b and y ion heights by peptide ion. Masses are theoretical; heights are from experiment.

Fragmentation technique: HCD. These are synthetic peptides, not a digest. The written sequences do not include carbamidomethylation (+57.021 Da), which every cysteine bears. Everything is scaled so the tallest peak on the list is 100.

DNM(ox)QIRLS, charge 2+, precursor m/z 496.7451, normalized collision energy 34
#1 106.050 [42] [y1]
#2 219.134 [15] [y2]
#3 230.077 [29] [b2]
#4 375.235 [100] [y3]
#5 377.113 [27] [b3]
#6 382.210 [20] [y6^2+]
#7 387.682 [14] [b6^2+]
#8 488.319 [58] [y4]
#9 505.171 [7] [b4]
#10 616.378 [65] [y5]
#11 763.413 [26] [y6]
#12 774.356 [9] [b6]
#13 887.440 [7] [b7]

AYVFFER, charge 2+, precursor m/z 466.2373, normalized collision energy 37
#1 175.119 [51] [y1]
#2 235.108 [50] [b2]
#3 304.162 [8] [y2]
#4 334.176 [2] [b3]
#5 349.187 [2] [y5^2+]
#6 451.230 [35] [y3]
#7 598.298 [100] [y4]
#8 697.367 [92] [y5]
#9 860.430 [6] [y6]

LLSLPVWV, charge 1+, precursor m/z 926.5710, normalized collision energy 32
#1 227.175 [38] [b2]
#2 304.166 [100] [y2]
#3 314.207 [41] [b3]
#4 403.234 [5] [y3]
#5 427.292 [4] [b4]
#6 500.287 [66] [y4]
#7 524.344 [7] [b5]
#8 613.371 [5] [y5]
#9 623.413 [2] [b6]
#10 700.403 [8] [y6]
#11 809.492 [4] [b7]

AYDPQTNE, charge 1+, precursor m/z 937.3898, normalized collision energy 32
#1 350.135 [17] [b3]
#2 363.151 [10] [y3]
#3 491.210 [11] [y4]
#4 575.246 [13] [b5]
#5 588.262 [100] [y5]
#6 676.294 [20] [b6]
#7 703.289 [13] [y6]

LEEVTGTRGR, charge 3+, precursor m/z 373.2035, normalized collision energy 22
#1 243.134 [12] [b2]
#2 273.659 [1] [y5^2+]
#3 324.183 [4] [y6^2+]
#4 372.177 [1] [b3]
#5 373.717 [15] [y7^2+]
#6 438.238 [100] [y8^2+]
#7 502.760 [69] [y9^2+]

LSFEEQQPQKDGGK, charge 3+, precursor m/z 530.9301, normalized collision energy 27
#1 147.113 [1] [y1]
#2 201.123 [17] [b2]
#3 261.156 [8] [y3]
#4 365.198 [4] [y7^2+]
#5 376.183 [2] [y4]
#6 493.257 [3] [y9^2+]
#7 504.278 [2] [y5]
#8 557.778 [19] [y10^2+]
#9 622.299 [31] [y11^2+]
#10 695.833 [100] [y12^2+]
#11 729.389 [20] [y7]
#12 739.350 [99] [y13^2+]
#13 857.448 [3] [y8]
#14 985.506 [2] [y9]
#15 1114.549 [2] [y10]

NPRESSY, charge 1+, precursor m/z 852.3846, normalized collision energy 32
#1 212.103 [35] [b2]
#2 368.204 [54] [b3]
#3 497.247 [23] [b4]
#4 641.289 [100] [y5]
#5 671.311 [35] [b6]
#6 738.342 [42] [y6]

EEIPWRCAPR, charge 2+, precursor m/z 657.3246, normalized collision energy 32
#1 175.119 [23] [y1]
#2 259.092 [44] [b2]
#3 272.172 [7] [y2]
#4 423.214 [3] [y6^2+]
#5 471.740 [34] [y7^2+]
#6 503.239 [7] [y4]
#7 528.282 [100] [y8^2+]
#8 592.803 [34] [y9^2+]
#9 811.410 [3] [b6]
#10 942.473 [7] [y7]
#11 1042.477 [6] [b8]
#12 1139.530 [5] [b9]

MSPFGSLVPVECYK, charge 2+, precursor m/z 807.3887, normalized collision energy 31
#1 147.113 [2] [y1]
#2 219.080 [3] [b2]
#3 310.176 [3] [y2]
#4 470.207 [9] [y3]
#5 520.222 [2] [b5]
#6 599.249 [9] [y4]
#7 607.254 [1] [b6]
#8 698.352 [27] [y12^2+]
#9 720.339 [3] [b7]
#10 741.869 [3] [y13^2+]
#11 795.371 [100] [y6]
#12 819.407 [3] [b8]
#13 894.439 [25] [y7]
#14 1007.523 [10] [y8]
#15 1094.555 [8] [y9]
#16 1151.577 [25] [y10]
#17 1298.645 [8] [y11]
#18 1395.698 [3] [y12]

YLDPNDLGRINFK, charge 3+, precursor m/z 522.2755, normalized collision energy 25
#1 277.155 [14] [b2]
#2 392.182 [7] [b3]
#3 424.261 [2] [y7^2+]
#4 538.796 [2] [y9^2+]
#5 587.322 [68] [y10^2+]
#6 636.323 [5] [b11^2+]
#7 644.836 [100] [y11^2+]
#8 701.378 [22] [y12^2+]
#9 847.515 [1] [y7]